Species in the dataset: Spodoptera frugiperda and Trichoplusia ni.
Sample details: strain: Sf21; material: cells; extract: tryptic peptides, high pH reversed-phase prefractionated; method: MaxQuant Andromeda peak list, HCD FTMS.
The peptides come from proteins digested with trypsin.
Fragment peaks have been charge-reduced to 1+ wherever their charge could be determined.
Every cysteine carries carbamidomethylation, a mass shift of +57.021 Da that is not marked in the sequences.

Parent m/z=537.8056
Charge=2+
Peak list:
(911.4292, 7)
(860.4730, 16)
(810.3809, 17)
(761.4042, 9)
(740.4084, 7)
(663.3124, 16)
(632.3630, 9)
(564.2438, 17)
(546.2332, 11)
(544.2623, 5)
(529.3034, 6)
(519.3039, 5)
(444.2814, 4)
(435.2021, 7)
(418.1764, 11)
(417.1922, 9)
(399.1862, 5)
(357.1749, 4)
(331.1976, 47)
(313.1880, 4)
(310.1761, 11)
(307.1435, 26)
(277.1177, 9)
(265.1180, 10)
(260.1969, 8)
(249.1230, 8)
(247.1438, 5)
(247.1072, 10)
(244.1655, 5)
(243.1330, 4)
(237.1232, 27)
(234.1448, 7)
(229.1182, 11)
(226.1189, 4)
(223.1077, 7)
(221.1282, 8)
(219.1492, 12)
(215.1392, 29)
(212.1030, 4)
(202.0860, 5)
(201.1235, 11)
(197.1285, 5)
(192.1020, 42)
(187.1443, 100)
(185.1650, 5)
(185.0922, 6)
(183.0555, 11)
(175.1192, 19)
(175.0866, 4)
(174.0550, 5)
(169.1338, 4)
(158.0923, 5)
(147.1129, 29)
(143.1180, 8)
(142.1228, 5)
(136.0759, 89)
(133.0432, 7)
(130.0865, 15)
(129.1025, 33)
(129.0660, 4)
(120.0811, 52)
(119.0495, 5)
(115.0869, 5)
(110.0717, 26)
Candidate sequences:
- TIVESTLPSK (confidence 0.50)
- TLVESTLPSK (confidence 0.50)
Observed mass: 1073.597 Da
Interpreted peaks for the leading candidate:
- 129.1025: y1-18
- 130.0865: y1-17
- 147.1129: y1
- 187.1443: a2
- 197.1285: b2-18
- 215.1392: b2
- 234.1448: y2
- 313.1880: y3-18
- 331.1976: y3
- 444.2814: y4
- 632.3630: y6
- 761.4042: y7
- 860.4730: y8